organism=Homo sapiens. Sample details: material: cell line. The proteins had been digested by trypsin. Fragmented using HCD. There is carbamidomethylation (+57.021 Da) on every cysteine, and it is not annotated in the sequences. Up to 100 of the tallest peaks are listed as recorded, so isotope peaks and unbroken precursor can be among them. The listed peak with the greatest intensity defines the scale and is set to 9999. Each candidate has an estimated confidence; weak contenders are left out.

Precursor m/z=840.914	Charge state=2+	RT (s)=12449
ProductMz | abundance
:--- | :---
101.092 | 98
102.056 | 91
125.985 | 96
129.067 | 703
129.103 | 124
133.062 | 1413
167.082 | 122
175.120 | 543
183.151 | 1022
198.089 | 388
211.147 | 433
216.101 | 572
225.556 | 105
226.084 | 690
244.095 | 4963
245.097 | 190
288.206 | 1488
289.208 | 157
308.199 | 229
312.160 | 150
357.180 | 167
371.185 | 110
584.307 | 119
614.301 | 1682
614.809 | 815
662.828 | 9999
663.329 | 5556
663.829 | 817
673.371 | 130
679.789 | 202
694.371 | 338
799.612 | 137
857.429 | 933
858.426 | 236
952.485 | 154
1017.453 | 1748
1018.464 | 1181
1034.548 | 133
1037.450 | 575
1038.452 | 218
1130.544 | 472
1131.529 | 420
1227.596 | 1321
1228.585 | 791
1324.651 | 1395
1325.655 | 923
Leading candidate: N[Deamidated]QLPPICYNYEIR (prob. 0.65); else NQ[Deamidated]LPPICYNYEIR (prob. 0.30)
Too few site-determining ions to place the modification firmly.
Protein match: Mucin-5AC (MUC5AC, P98088)
Neutral mass: 1679.813 Da
Matched peaks, assuming the first: 102.056 imm E; 175.120 y1; 183.151 LP-CO internal; 211.147 LP internal; 216.101 a2; 226.084 b2-H2O; 244.095 b2; 245.097 b2 isotope; 288.206 y2; 289.208 y2 isotope; 308.199 LPP internal; 357.180 b3; 614.301 y9 2+; 662.828 y10 2+; 663.329 y10 2+ isotope; 663.829 y10 2+ 2nd isotope; 857.429 y6; 858.426 y6 isotope; 1017.453 y7; 1018.464 y7 isotope; 1130.544 y8; 1227.596 y9; 1324.651 y10; 1325.655 y10 isotope